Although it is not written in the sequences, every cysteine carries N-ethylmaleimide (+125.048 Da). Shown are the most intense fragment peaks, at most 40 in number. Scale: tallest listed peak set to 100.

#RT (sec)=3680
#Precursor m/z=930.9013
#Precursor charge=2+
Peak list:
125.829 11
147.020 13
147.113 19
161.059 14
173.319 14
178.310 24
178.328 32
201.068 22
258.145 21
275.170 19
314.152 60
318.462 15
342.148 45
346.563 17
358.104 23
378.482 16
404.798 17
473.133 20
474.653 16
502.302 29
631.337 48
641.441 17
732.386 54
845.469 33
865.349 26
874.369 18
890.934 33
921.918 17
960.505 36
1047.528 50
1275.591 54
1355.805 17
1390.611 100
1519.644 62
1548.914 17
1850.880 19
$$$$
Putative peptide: LCEDCSDLTEQVQK
Estimated confidence: almost certain, 99%
Chemical formula: C76H121N19O31S2 | Calculated monoisotopic mass: 1859.7917 Da | Precursor error: -2.0 ppm | Explained intensity: 68% | Neutral mass: 1859.788 Da
Marked peaks: 147.11 -> y1 | 258.15 -> y2-NH3 | 275.17 -> y2 | 314.15 -> a2 | 342.15 -> b2 | 358.10 -> int. CE | 473.13 -> int. CED | 502.30 -> y4 | 631.34 -> y5 | 732.39 -> y6 | 845.47 -> y7 | 865.35 -> y13-H2O(2+) | 874.37 -> y13(2+) | 960.51 -> y8 | 1047.53 -> y9 | 1275.59 -> y10 | 1390.61 -> y11 | 1519.64 -> y12

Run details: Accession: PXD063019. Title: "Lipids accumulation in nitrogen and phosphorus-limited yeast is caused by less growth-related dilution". Organisms in this study: Yarrowia lipolytica and Rhodotorula toruloides. Conditions of this sample: strain: IFO0880; material: cells; method: label-free data-dependent acquisition, Orbitrap Fusion Lumos. Protein cleavage by trypsin. Note that fragmentation was by HCD.